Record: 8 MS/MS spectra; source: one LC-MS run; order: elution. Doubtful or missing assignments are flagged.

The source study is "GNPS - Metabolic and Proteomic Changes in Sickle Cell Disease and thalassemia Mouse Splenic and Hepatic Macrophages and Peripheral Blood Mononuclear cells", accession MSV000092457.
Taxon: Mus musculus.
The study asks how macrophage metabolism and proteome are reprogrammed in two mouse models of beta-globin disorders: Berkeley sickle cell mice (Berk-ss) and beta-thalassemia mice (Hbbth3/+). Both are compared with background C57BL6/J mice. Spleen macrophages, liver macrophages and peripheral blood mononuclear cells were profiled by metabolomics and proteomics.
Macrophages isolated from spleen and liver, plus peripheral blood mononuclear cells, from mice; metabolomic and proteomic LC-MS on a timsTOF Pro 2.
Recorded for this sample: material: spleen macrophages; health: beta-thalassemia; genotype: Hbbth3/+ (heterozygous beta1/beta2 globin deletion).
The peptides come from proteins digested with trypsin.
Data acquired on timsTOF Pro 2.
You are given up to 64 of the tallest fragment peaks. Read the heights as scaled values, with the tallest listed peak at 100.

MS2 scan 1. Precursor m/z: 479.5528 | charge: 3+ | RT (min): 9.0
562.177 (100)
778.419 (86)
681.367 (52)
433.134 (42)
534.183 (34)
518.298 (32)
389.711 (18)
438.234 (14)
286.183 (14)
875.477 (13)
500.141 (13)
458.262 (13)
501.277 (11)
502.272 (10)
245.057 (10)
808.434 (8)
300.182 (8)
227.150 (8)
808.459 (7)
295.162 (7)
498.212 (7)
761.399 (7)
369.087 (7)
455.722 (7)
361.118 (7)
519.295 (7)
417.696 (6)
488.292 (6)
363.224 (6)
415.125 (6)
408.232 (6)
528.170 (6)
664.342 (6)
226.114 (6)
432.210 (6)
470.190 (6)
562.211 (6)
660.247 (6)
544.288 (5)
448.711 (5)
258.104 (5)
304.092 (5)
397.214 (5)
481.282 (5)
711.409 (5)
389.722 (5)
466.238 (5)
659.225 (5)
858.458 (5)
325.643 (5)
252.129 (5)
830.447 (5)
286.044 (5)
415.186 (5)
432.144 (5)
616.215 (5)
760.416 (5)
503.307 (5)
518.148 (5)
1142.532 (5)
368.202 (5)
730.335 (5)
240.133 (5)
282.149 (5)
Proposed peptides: {"M(ox)D(-h2o)STEPPYSQKR": "60%", "M(ox)DST(-h2o)EPPYSQKR": "15%", "M(ox)DS(-h2o)TEPPYSQKR": "10%"}
Same sequence; the site is what is uncertain.
Fragment matches, assuming the first:
562.177 (100) b5
778.419 (86) y6
681.367 (52) y5
433.134 (42) b4
534.183 (34) a5
518.298 (32) y4
389.711 (18) y6^2
438.234 (14) y7^2
286.183 (14) y2-NH3
875.477 (13) y7
500.141 (13) ?
458.262 (13) ?
501.277 (11) y4-NH3
502.272 (10) ?
245.057 (10) b2
808.434 (8) ?
300.182 (8) ?
227.150 (8) ?
808.459 (7) ?
295.162 (7) ?
498.212 (7) ?
761.399 (7) y6-NH3
369.087 (7) ?
455.722 (7) ?
361.118 (7) ?
519.295 (7) ?
417.696 (6) ?
488.292 (6) ?
363.224 (6) ?
415.125 (6) b4-H2O
408.232 (6) ?
528.170 (6) ?
664.342 (6) y5-NH3
226.114 (6) ?
432.210 (6) ?
470.190 (6) ?
562.211 (6) ?
660.247 (6) ?
544.288 (5) y9-H2O^2
448.711 (5) ?
258.104 (5) ?
304.092 (5) a3
397.214 (5) ?
481.282 (5) ?
711.409 (5) ?
389.722 (5) ?
466.238 (5) ?
659.225 (5) b6
858.458 (5) y7-NH3
325.643 (5) ?
252.129 (5) ?
830.447 (5) ?
286.044 (5) ?
415.186 (5) ?
432.144 (5) ?
616.215 (5) ?
760.416 (5) y6-H2O
503.307 (5) ?
518.148 (5) ?
1142.532 (5) ?
368.202 (5) ?
730.335 (5) ?
240.133 (5) ?
282.149 (5) ?

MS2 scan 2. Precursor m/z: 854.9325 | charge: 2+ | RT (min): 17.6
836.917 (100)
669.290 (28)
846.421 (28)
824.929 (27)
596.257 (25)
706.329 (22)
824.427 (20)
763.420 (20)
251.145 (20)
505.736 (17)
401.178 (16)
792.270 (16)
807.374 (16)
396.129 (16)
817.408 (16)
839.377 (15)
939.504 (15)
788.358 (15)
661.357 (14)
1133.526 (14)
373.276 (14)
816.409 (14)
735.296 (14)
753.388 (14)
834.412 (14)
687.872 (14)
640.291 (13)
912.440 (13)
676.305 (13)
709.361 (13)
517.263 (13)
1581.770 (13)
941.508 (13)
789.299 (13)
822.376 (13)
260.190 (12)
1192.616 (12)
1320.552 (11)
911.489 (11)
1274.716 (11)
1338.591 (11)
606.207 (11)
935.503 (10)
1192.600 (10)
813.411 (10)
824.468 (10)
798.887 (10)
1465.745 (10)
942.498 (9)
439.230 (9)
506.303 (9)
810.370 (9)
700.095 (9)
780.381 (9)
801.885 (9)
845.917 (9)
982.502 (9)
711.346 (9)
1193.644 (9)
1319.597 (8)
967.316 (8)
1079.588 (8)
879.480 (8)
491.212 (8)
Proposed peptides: {"KDSSVQEATSTSDILK": "75%"}
Fragment matches:
836.917 (100) ?
669.290 (28) ?
846.421 (28) precursor-NH3^2
824.929 (27) ?
596.257 (25) ?
706.329 (22) ?
824.427 (20) ?
763.420 (20) y7
251.145 (20) ?
505.736 (17) ?
401.178 (16) ?
792.270 (16) ?
807.374 (16) ?
396.129 (16) ?
817.408 (16) ?
839.377 (15) ?
939.504 (15) ?
788.358 (15) ?
661.357 (14) ?
1133.526 (14) ?
373.276 (14) y3
816.409 (14) ?
735.296 (14) ?
753.388 (14) ?
834.412 (14) ?
687.872 (14) ?
640.291 (13) ?
912.440 (13) ?
676.305 (13) ?
709.361 (13) ?
517.263 (13) b5
1581.770 (13) ?
941.508 (13) ?
789.299 (13) ?
822.376 (13) ?
260.190 (12) ?
1192.616 (12) ?
1320.552 (11) ?
911.489 (11) ?
1274.716 (11) ?
1338.591 (11) ?
606.207 (11) ?
935.503 (10) y9
1192.600 (10) y11
813.411 (10) ?
824.468 (10) ?
798.887 (10) ?
1465.745 (10) y14
942.498 (9) ?
439.230 (9) ?
506.303 (9) ?
810.370 (9) ?
700.095 (9) ?
780.381 (9) ?
801.885 (9) ?
845.917 (9) precursor-H2O^2
982.502 (9) ?
711.346 (9) ?
1193.644 (9) ?
1319.597 (8) ?
967.316 (8) ?
1079.588 (8) ?
879.480 (8) ?
491.212 (8) ?

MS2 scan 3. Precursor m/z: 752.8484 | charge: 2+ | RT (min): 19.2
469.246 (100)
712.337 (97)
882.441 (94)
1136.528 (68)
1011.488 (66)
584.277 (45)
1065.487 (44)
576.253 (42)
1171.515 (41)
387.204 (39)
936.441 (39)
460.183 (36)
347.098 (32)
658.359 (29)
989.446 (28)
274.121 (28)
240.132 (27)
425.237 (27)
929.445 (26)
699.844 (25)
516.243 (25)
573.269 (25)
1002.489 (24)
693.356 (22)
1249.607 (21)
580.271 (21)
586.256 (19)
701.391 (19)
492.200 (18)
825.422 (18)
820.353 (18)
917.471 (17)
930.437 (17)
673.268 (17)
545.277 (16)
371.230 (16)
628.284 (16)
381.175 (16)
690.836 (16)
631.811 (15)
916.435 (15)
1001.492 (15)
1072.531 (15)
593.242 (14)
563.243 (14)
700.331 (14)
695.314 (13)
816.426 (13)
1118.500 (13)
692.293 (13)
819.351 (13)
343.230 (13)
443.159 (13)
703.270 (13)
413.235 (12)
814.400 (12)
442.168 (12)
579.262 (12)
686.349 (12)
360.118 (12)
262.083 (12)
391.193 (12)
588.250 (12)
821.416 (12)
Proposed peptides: {"LLC(cam)EGLQDP(ox)QC(cam)R": "55%"}
Fragment matches:
469.246 (100) ?
712.337 (97) ?
882.441 (94) ?
1136.528 (68) ?
1011.488 (66) ?
584.277 (45) ?
1065.487 (44) ?
576.253 (42) y4
1171.515 (41) ?
387.204 (39) b3
936.441 (39) ?
460.183 (36) ?
347.098 (32) ?
658.359 (29) a6
989.446 (28) y8
274.121 (28) ?
240.132 (27) ?
425.237 (27) ?
929.445 (26) b8
699.844 (25) ?
516.243 (25) b4
573.269 (25) b5
1002.489 (24) ?
693.356 (22) ?
1249.607 (21) ?
580.271 (21) ?
586.256 (19) ?
701.391 (19) ?
492.200 (18) ?
825.422 (18) ?
820.353 (18) ?
917.471 (17) ?
930.437 (17) ?
673.268 (17) y5-H2O
545.277 (16) a5
371.230 (16) ?
628.284 (16) ?
381.175 (16) ?
690.836 (16) ?
631.811 (15) ?
916.435 (15) ?
1001.492 (15) ?
1072.531 (15) ?
593.242 (14) ?
563.243 (14) ?
700.331 (14) ?
695.314 (13) ?
816.426 (13) ?
1118.500 (13) y9
692.293 (13) ?
819.351 (13) y6
343.230 (13) ?
443.159 (13) ?
703.270 (13) ?
413.235 (12) ?
814.400 (12) b7
442.168 (12) ?
579.262 (12) ?
686.349 (12) b6
360.118 (12) ?
262.083 (12) ?
391.193 (12) ?
588.250 (12) ?
821.416 (12) ?

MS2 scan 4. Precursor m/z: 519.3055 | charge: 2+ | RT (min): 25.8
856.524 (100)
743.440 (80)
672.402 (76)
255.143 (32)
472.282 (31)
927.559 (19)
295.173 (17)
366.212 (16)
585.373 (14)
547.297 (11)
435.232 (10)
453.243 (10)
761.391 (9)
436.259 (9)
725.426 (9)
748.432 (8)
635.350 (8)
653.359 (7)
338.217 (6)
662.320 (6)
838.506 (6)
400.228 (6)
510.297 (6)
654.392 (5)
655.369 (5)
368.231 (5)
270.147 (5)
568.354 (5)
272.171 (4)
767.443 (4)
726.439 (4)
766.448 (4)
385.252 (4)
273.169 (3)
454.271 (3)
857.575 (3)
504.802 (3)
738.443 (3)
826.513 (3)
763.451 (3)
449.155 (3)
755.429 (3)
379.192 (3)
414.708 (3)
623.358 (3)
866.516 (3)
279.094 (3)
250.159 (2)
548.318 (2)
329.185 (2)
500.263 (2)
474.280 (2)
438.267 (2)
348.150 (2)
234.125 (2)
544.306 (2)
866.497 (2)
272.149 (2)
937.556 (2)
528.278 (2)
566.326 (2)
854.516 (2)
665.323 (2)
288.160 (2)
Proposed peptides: no reliable match

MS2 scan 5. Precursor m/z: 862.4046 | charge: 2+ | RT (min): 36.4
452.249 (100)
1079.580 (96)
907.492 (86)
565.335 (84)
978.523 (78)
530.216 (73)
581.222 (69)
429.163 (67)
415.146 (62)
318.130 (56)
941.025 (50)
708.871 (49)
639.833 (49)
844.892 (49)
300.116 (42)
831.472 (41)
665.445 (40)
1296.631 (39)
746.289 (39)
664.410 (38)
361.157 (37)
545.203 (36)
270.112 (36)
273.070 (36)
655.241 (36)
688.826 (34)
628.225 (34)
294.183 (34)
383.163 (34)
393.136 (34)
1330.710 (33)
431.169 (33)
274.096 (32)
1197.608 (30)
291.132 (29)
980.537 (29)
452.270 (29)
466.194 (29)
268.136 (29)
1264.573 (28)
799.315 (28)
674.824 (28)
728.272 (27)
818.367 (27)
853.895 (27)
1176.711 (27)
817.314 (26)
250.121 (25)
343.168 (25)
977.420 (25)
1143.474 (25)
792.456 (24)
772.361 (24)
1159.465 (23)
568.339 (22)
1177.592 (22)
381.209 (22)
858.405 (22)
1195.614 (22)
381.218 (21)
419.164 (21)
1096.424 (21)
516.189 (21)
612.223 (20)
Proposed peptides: {"(pyro)-ETTDTDTADQVIASFK": "55%"}
Fragment matches:
452.249 (100) y4
1079.580 (96) y10
907.492 (86) y8
565.335 (84) y5
978.523 (78) y9
530.216 (73) b5
581.222 (69) ?
429.163 (67) b4
415.146 (62) ?
318.130 (56) internal TTD
941.025 (50) ?
708.871 (49) ?
639.833 (49) ?
844.892 (49) ?
300.116 (42) ?
831.472 (41) ?
665.445 (40) ?
1296.631 (39) ?
746.289 (39) b7
664.410 (38) y6
361.157 (37) ?
545.203 (36) ?
270.112 (36) ?
273.070 (36) ?
655.241 (36) ?
688.826 (34) ?
628.225 (34) ?
294.183 (34) y2
383.163 (34) ?
393.136 (34) ?
1330.710 (33) ?
431.169 (33) ?
274.096 (32) ?
1197.608 (30) ?
291.132 (29) ?
980.537 (29) ?
452.270 (29) ?
466.194 (29) ?
268.136 (29) ?
1264.573 (28) ?
799.315 (28) b8-H2O
674.824 (28) ?
728.272 (27) b7-H2O
818.367 (27) ?
853.895 (27) precursor-NH3^2
1176.711 (27) ?
817.314 (26) b8
250.121 (25) ?
343.168 (25) ?
977.420 (25) ?
1143.474 (25) ?
792.456 (24) y7
772.361 (24) ?
1159.465 (23) b11
568.339 (22) ?
1177.592 (22) y11-NH3
381.209 (22) y3
858.405 (22) ?
1195.614 (22) ?
381.218 (21) ?
419.164 (21) ?
1096.424 (21) ?
516.189 (21) ?
612.223 (20) ?

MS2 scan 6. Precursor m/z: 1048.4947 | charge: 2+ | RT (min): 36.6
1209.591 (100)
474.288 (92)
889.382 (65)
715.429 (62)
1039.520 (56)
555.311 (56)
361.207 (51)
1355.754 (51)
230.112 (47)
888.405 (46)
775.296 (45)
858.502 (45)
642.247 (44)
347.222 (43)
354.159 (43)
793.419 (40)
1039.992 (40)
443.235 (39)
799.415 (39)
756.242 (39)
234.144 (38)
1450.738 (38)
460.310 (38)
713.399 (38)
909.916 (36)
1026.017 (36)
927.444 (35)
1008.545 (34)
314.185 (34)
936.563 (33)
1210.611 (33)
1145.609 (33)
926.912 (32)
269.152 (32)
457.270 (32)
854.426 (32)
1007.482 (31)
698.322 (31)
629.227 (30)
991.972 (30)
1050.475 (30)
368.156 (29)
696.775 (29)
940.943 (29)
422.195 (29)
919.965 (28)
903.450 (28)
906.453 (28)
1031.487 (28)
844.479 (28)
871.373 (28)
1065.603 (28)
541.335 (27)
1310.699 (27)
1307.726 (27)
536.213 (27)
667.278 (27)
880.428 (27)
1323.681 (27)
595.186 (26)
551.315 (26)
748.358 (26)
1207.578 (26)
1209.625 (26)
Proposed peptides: {"LTLEGC(cam)DVEGDINGFIQSK via the M+1 peak": "40%"}
Fragment matches:
1209.591 (100) ?
474.288 (92) ?
889.382 (65) ?
715.429 (62) ?
1039.520 (56) ?
555.311 (56) ?
361.207 (51) ?
1355.754 (51) ?
230.112 (47) ?
888.405 (46) b8
775.296 (45) ?
858.502 (45) ?
642.247 (44) ?
347.222 (43) ?
354.159 (43) ?
793.419 (40) y7
1039.992 (40) ?
443.235 (39) ?
799.415 (39) ?
756.242 (39) ?
234.144 (38) y2
1450.738 (38) ?
460.310 (38) ?
713.399 (38) ?
909.916 (36) ?
1026.017 (36) ?
927.444 (35) ?
1008.545 (34) ?
314.185 (34) ?
936.563 (33) ?
1210.611 (33) ?
1145.609 (33) ?
926.912 (32) ?
269.152 (32) ?
457.270 (32) b4
854.426 (32) ?
1007.482 (31) ?
698.322 (31) ?
629.227 (30) ?
991.972 (30) ?
1050.475 (30) ?
368.156 (29) ?
696.775 (29) ?
940.943 (29) y17^2
422.195 (29) ?
919.965 (28) ?
903.450 (28) ?
906.453 (28) ?
1031.487 (28) ?
844.479 (28) ?
871.373 (28) ?
1065.603 (28) ?
541.335 (27) ?
1310.699 (27) ?
1307.726 (27) ?
536.213 (27) ?
667.278 (27) ?
880.428 (27) ?
1323.681 (27) ?
595.186 (26) ?
551.315 (26) ?
748.358 (26) ?
1207.578 (26) y11
1209.625 (26) ?

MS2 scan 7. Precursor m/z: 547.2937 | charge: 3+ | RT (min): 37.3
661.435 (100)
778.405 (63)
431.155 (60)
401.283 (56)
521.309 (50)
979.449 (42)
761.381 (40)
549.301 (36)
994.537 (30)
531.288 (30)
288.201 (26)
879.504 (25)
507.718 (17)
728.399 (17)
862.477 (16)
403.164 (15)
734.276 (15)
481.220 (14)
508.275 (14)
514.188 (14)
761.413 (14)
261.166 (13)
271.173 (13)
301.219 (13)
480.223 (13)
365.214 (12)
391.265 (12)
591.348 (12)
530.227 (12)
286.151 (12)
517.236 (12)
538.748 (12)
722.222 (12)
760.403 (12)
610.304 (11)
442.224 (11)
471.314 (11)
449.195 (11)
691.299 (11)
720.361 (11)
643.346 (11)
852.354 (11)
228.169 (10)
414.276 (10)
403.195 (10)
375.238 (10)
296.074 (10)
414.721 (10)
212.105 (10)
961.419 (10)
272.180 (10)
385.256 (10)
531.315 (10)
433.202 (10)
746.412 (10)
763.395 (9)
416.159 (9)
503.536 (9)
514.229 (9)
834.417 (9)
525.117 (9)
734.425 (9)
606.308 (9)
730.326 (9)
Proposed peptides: {"KVGYTPDW(diox)IFLLR": "90%"}
Modifications: dioxidation on W8
Molecular formula: C79H118N18O20
Calculated mass: 1638.8770 Da
Fragment matches:
661.435 (100) y5
778.405 (63) ?
431.155 (60) internal PDW(diox)
401.283 (56) y3
521.309 (50) a5
979.449 (42) b8
761.381 (40) b7
549.301 (36) b5
994.537 (30) y7
531.288 (30) b5-H2O
288.201 (26) y2
879.504 (25) y6
507.718 (17) ?
728.399 (17) ?
862.477 (16) y6-NH3
403.164 (15) ?
734.276 (15) ?
481.220 (14) b8-H2O^2
508.275 (14) ?
514.188 (14) ?
761.413 (14) ?
261.166 (13) ?
271.173 (13) y2-NH3
301.219 (13) ?
480.223 (13) ?
365.214 (12) ?
391.265 (12) ?
591.348 (12) ?
530.227 (12) ?
286.151 (12) ?
517.236 (12) ?
538.748 (12) ?
722.222 (12) ?
760.403 (12) ?
610.304 (11) ?
442.224 (11) ?
471.314 (11) ?
449.195 (11) ?
691.299 (11) ?
720.361 (11) ?
643.346 (11) ?
852.354 (11) ?
228.169 (10) b2
414.276 (10) ?
403.195 (10) ?
375.238 (10) ?
296.074 (10) ?
414.721 (10) ?
212.105 (10) ?
961.419 (10) ?
272.180 (10) ?
385.256 (10) ?
531.315 (10) ?
433.202 (10) ?
746.412 (10) ?
763.395 (9) ?
416.159 (9) ?
503.536 (9) ?
514.229 (9) ?
834.417 (9) ?
525.117 (9) ?
734.425 (9) ?
606.308 (9) ?
730.326 (9) ?

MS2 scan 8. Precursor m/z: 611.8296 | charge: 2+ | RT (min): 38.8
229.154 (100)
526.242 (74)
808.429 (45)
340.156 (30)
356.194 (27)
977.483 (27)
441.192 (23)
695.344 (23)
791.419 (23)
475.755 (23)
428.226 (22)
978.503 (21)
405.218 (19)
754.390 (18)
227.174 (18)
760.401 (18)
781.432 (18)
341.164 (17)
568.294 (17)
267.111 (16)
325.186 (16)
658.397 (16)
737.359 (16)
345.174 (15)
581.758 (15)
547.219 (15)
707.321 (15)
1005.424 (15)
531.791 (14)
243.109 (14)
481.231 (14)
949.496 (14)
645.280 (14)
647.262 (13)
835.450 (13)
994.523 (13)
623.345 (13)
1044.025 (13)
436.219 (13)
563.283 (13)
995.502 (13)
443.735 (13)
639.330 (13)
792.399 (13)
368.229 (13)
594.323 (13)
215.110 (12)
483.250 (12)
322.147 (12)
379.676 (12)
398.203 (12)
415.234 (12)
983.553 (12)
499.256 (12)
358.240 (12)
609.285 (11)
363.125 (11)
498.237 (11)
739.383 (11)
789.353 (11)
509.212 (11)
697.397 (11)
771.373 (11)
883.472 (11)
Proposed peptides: {"LLNQPNQWPL": "60%"}
Fragment matches:
229.154 (100) y2
526.242 (74) internal PNQW
808.429 (45) b7
340.156 (30) ?
356.194 (27) internal LNQ
977.483 (27) b8-NH3
441.192 (23) ?
695.344 (23) ?
791.419 (23) b7-NH3
475.755 (23) ?
428.226 (22) ?
978.503 (21) ?
405.218 (19) ?
754.390 (18) y6
227.174 (18) b2
760.401 (18) ?
781.432 (18) ?
341.164 (17) ?
568.294 (17) ?
267.111 (16) ?
325.186 (16) ?
658.397 (16) ?
737.359 (16) y6-NH3
345.174 (15) ?
581.758 (15) ?
547.219 (15) ?
707.321 (15) ?
1005.424 (15) ?
531.791 (14) ?
243.109 (14) ?
481.231 (14) ?
949.496 (14) ?
645.280 (14) ?
647.262 (13) ?
835.450 (13) ?
994.523 (13) b8
623.345 (13) ?
1044.025 (13) ?
436.219 (13) ?
563.283 (13) ?
995.502 (13) ?
443.735 (13) ?
639.330 (13) ?
792.399 (13) ?
368.229 (13) ?
594.323 (13) ?
215.110 (12) ?
483.250 (12) ?
322.147 (12) ?
379.676 (12) ?
398.203 (12) ?
415.234 (12) y3
983.553 (12) ?
499.256 (12) ?
358.240 (12) ?
609.285 (11) ?
363.125 (11) ?
498.237 (11) ?
739.383 (11) ?
789.353 (11) ?
509.212 (11) ?
697.397 (11) ?
771.373 (11) ?
883.472 (11) ?